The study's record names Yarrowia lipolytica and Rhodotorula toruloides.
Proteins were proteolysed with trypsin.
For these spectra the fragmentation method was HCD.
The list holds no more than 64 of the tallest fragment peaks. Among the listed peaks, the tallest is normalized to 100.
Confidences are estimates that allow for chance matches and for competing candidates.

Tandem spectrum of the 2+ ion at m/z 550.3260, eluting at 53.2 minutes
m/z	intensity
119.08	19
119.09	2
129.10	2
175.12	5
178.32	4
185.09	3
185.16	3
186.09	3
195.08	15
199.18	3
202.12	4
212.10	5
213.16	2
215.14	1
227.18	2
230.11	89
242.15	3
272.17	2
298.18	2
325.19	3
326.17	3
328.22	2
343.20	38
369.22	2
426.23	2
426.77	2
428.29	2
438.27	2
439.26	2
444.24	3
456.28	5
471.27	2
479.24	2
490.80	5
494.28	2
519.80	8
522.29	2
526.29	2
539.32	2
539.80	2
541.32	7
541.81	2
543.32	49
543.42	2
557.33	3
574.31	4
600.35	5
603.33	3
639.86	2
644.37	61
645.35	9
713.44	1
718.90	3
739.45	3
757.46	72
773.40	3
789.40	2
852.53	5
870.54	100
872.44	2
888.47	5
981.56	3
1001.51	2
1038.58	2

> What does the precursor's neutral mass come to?
1098.637 Da, found by subtracting 1.00728 from the m/z and multiplying the difference by 2.

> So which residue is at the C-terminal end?
Arginine [R].

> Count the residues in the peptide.
10 amino acid residues.

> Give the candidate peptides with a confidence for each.
  TQLLTPSALR, 99%

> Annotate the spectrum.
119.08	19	n/a
119.09	2	n/a
129.10	2	n/a
175.12	5	y1+
178.32	4	n/a
185.09	3	int PS
185.16	3	n/a
186.09	3	n/a
195.08	15	n/a
199.18	3	int LL-CO
202.12	4	a2+
212.10	5	b2-H2O+
213.16	2	n/a
215.14	1	int LT
227.18	2	int LL
230.11	89	b2+
242.15	3	int QL
272.17	2	y5++
298.18	2	n/a
325.19	3	b3-H2O+
326.17	3	b3-NH3+
328.22	2	int LLT
343.20	38	b3+
369.22	2	n/a
426.23	2	n/a
426.77	2	y8-H2O++
428.29	2	n/a
438.27	2	b4-H2O+
439.26	2	b4-NH3+
444.24	3	n/a
456.28	5	b4+
471.27	2	n/a
479.24	2	n/a
490.80	5	y9-H2O++
494.28	2	n/a
519.80	8	n/a
522.29	2	n/a
526.29	2	y5-NH3+
539.32	2	b5-H2O+
539.80	2	n/a
541.32	7	parent-H2O++
541.81	2	parent-NH3++
543.32	49	y5+
543.42	2	n/a
557.33	3	b5+
574.31	4	n/a
600.35	5	n/a
603.33	3	n/a
639.86	2	n/a
644.37	61	y6+
645.35	9	n/a
713.44	1	n/a
718.90	3	n/a
739.45	3	y7-H2O+
757.46	72	y7+
773.40	3	n/a
789.40	2	n/a
852.53	5	y8-H2O+
870.54	100	y8+
872.44	2	n/a
888.47	5	n/a
981.56	3	n/a
1001.51	2	n/a
1038.58	2	n/a

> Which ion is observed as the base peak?
Assignment for m/z 870.54: y8+, i.e. the last 8 residues (LLTPSALR), charge 1+.